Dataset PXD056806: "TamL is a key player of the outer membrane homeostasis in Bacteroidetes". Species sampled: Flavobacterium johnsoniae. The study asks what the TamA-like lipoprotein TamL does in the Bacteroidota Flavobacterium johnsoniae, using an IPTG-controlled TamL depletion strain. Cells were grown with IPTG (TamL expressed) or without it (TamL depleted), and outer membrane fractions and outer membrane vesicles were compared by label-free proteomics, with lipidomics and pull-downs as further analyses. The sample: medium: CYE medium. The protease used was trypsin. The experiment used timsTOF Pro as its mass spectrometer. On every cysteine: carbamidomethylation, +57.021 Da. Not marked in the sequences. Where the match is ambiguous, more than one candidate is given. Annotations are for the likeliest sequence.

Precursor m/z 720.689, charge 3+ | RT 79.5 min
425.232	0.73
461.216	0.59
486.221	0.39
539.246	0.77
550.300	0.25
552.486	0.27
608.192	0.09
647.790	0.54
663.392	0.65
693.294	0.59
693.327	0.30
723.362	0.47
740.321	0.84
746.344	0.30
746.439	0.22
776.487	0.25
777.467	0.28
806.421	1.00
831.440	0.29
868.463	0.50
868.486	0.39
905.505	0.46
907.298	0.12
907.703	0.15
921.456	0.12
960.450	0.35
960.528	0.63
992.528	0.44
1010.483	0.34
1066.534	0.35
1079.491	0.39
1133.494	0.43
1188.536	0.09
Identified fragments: 550.30 is y4, 663.39 is y5, 905.51 is y7, 693.33 is b6, 806.42 is b7, 921.46 is b8, 539.25 is b10-H2O++, 740.32 is b13-H2O++
Match: NIHQAEIDSSCELIDFLR, probable, 90%
Monoisotopic mass: 2159.0317 Da | Share of listed intensity explained: 32% | Bond coverage: 6 of 17 | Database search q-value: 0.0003 | Protein: L-glutamate gamma-semialdehyde dehydrogenase (SAMN05444388_101152, A0A1M5FX64) | Protein positions: 133-150 | Species: Flavobacterium johnsoniae